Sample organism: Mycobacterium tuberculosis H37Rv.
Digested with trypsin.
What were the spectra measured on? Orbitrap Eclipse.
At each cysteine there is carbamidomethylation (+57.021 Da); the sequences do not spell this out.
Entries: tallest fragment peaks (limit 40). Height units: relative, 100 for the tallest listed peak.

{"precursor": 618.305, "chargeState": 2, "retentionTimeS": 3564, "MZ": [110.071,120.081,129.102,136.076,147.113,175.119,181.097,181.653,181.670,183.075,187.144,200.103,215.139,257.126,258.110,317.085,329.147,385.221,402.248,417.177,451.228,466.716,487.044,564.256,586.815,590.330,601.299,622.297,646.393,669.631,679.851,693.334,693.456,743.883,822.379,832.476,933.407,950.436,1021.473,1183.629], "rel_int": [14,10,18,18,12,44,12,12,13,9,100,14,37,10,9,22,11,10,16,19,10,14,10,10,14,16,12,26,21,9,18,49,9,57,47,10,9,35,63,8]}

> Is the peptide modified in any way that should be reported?
None to report.

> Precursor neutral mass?
Multiplying (m/z − 1.00728) by 2 gives a neutral mass of 1234.595 Da.

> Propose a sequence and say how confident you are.
  TLAQEAGNFER | firm, 99%

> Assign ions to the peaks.
120.081 = immonium F | 175.119 = y1+ | 187.144 = a2+ | 200.103 = int. AQ | 215.139 = b2+ | 258.110 = int. QE | 329.147 = int. AQE | 451.228 = y3+ | 466.716 = y8-H2O++ | 622.297 = y5+ | 693.334 = y6+ | 822.379 = y7+ | 933.407 = y8-NH3+ | 950.436 = y8+ | 1021.473 = y9+

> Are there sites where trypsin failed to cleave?
Missed sites: 0.

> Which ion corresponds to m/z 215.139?
The signal at m/z 215.139 corresponds to b2+, namely the first 2 residues (TL), charge 1+.

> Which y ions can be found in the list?
y1, y3, y5, y6, y7, y8 and y9.